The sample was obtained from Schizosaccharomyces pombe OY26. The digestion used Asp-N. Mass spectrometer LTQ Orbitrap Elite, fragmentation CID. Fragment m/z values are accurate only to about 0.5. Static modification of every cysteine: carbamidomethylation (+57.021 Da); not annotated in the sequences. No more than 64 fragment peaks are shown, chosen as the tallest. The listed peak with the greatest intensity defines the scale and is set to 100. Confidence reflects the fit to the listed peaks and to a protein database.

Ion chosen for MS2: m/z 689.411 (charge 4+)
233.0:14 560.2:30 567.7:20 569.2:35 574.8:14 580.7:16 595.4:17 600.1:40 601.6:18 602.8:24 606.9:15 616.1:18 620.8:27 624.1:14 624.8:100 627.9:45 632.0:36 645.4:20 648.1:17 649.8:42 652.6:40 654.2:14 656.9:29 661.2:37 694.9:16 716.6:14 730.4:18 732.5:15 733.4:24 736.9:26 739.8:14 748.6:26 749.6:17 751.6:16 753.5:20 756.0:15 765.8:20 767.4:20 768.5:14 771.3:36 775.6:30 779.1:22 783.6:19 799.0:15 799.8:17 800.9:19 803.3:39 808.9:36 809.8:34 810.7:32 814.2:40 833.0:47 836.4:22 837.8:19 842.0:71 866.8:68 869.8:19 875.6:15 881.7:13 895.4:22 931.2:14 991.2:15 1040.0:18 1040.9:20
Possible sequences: {"DSIKPLLQKIILSSIRTKCEVVTL": "very strong, 99%"}
Modified residues: only the fixed ones
Molecular formula: C123H220N32O36S
Share of listed intensity explained: 21%
Bond coverage: 11 of 23
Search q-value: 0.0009
Protein: Pentafunctional AROM polypeptide (aro1, Q9P7R0)
Residues: 233-256
Precursor neutral mass: 2753.615 Da
Stretches of unproven order: D1-I3, P5-L6, L12-C19, E20-V21, T23-L24
Peaks accounted for: {"233.0": "y2 +TL", "560.2": "y5 +EVV", "753.5": "y13++", "866.8": "y15++ +II", "771.3": "y20+++", "814.2": "y21+++ +K", "654.2": "b6", "767.4": "b7 +L", "895.4": "b8 +Q", "569.2": "b10++ +KI", "808.9": "b21+++", "716.6": "b13-H2O++"}